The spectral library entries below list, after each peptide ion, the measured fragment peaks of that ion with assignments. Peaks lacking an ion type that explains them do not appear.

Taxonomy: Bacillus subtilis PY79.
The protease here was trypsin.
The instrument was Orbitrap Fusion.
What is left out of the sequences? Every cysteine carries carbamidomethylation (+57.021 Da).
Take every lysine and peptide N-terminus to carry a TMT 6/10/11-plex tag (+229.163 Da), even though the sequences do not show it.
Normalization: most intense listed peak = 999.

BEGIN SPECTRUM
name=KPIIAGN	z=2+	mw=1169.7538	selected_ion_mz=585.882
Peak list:
133.061/79 (y1)
173.056/54 (y2-NH3)
190.082/68 (y2)
230.171/640 (tag ion)
324.229/61 (internal PII)
559.435/319 (a1)
769.573/999 (a3)
797.567/133 (b3)
882.657/515 (a4)
910.653/741 (b4)
953.693/104 (a5)
981.692/417 (b5)
1038.712/200 (b6)
1170.764/630 (prec)
END SPECTRUM
Match probability: 0.95

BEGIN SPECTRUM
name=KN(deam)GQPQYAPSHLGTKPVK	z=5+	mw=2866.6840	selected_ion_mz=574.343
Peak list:
110.071/283 (H immonium)
136.076/126 (Y immonium)
226.119/99 (internal QP)
230.171/198 (tag ion)
322.152/27 (internal PSH)
376.277/113 (y1)
389.183/36 (internal PQY)
515.856/36 (y5 2+)
516.336/34 (internal GTK)
559.435/35 (a1)
572.399/311 (y3)
587.431/55 (b1)
629.421/41 (internal LGTK)
702.458/791 (b2)
759.478/97 (b3)
859.546/223 (a4)
870.512/76 (b4-NH3)
887.538/952 (b4)
929.657/62 (y4)
984.591/82 (b5)
1084.655/299 (a6)
1087.729/819 (y6)
1112.652/999 (b6)
1200.811/533 (y7)
1247.719/246 (a7)
1258.693/42 (b7-NH3)
1275.723/535 (b7)
1318.754/40 (a8)
1329.734/43 (b8-NH3)
1337.870/203 (y8)
1346.752/499 (b8)
1406.891/35 (y9-H2O)
1424.903/128 (y9)
1502.842/40 (a10)
1512.828/84 (b10-H2O)
1521.957/385 (y10)
1530.837/123 (b10)
1592.992/69 (y11)
1756.061/35 (y12)
END SPECTRUM
Match probability: 0.99

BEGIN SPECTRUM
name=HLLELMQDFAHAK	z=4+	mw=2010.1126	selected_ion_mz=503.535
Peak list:
104.053/83 (M immonium)
110.072/207 (H immonium)
120.081/170 (F immonium)
184.119/39 (b1 2+)
209.104/56 (internal AH)
215.140/101 (internal LE-CO)
230.171/428 (tag ion)
243.135/105 (internal LE)
244.094/104 (internal QD)
260.107/69 (internal MQ)
339.235/128 (a1)
367.230/999 (b1)
375.134/137 (internal MQD)
376.277/479 (y1)
391.162/60 (internal QDF)
447.314/832 (y2)
452.320/89 (a2)
480.315/984 (b2)
514.281/102 (y7-H2O 2+)
514.775/162 (y7-NH3 2+)
565.405/178 (a3)
584.374/918 (y3)
593.399/346 (b3)
655.411/378 (y4)
694.447/93 (a4)
722.442/770 (b4)
802.478/266 (y5)
835.526/117 (b5)
917.505/286 (y6)
1028.540/46 (y7-NH3)
1045.565/154 (y7)
1176.606/270 (y8)
1289.692/106 (y9)
END SPECTRUM
Match probability: 0.99

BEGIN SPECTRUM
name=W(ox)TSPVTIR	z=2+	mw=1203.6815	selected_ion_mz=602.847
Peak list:
158.093/23 (y1-NH3)
175.120/141 (y1)
230.171/179 (tag ion)
271.178/24 (y2-NH3)
280.167/24 (internal PVT-H2O)
288.204/17 (y2)
298.177/27 (internal PVT)
372.226/29 (y3-NH3)
385.210/10 (internal TSPV)
389.253/15 (y3)
404.251/39 (a1)
432.246/81 (b1)
505.300/14 (a2)
533.295/59 (b2)
568.348/36 (y5-NH3)
585.375/59 (y5)
592.332/25 (a3)
620.327/209 (b3)
655.380/21 (y6-NH3)
672.407/56 (y6)
689.385/11 (a4)
699.368/29 (b4-H2O)
717.381/15 (b4)
773.455/132 (y7)
788.453/61 (a5)
816.448/139 (b5)
889.499/25 (a6)
899.486/73 (b6-H2O)
917.496/142 (b6)
1204.694/999 (prec)
END SPECTRUM
Match probability: 0.90